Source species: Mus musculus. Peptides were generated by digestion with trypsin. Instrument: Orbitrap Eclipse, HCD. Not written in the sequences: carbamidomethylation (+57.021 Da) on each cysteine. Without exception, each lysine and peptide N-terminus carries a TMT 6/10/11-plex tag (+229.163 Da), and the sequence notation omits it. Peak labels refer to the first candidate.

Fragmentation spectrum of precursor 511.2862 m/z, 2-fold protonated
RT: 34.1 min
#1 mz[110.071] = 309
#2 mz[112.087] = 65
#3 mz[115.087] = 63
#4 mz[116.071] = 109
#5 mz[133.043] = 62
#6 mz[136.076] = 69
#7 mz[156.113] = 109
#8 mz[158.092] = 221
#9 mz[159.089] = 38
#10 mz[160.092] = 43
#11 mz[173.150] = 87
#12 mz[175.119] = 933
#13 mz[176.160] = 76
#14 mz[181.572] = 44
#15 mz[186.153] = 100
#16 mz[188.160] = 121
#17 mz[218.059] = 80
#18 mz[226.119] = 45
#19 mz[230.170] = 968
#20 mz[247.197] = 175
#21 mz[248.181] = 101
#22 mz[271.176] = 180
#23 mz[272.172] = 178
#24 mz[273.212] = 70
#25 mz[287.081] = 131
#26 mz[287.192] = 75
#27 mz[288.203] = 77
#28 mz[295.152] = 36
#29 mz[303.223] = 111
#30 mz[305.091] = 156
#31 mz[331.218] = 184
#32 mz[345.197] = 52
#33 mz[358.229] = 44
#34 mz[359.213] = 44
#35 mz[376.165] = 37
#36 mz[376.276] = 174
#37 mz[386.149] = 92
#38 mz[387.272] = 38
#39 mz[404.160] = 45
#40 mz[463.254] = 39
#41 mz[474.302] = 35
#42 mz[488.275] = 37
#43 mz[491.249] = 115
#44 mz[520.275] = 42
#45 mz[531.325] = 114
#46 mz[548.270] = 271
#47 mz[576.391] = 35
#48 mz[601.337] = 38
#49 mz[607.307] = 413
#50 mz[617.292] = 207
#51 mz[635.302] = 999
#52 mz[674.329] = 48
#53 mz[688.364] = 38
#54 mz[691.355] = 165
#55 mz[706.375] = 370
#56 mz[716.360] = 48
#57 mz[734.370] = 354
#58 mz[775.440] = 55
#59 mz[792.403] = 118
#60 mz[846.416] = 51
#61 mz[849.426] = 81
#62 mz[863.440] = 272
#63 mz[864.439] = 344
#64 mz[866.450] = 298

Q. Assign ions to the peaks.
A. [(112.09, "imm R-NH3"), (133.04, "imm C(cam)"), (158.09, "y1-NH3"), (175.12, "y1"), (218.06, "internal-CG"), (230.17, "intact tag"), (271.18, "y2-NH3"), (287.08, "internal-CGS-H2O"), (288.20, "y2"), (303.22, "a1"), (305.09, "internal-CGS"), (331.22, "b1"), (387.27, "y3"), (404.16, "internal-CGSV"), (463.25, "a2"), (474.30, "y4"), (491.25, "b2"), (520.28, "a3"), (531.33, "y5"), (548.27, "b3"), (607.31, "a4"), (617.29, "b4-H2O"), (635.30, "b4"), (674.33, "y6-NH3"), (691.36, "y6"), (706.38, "a5"), (716.36, "b5-H2O"), (734.37, "b5")]

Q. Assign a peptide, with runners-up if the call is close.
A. TCGSVLR
Est. probability: 0.99
Other possibilities: nothing close

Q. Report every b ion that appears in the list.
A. b1, b2, b3, b4 and b5.

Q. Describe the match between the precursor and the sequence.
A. -1.0 ppm, based on a calculated m/z of 511.2867.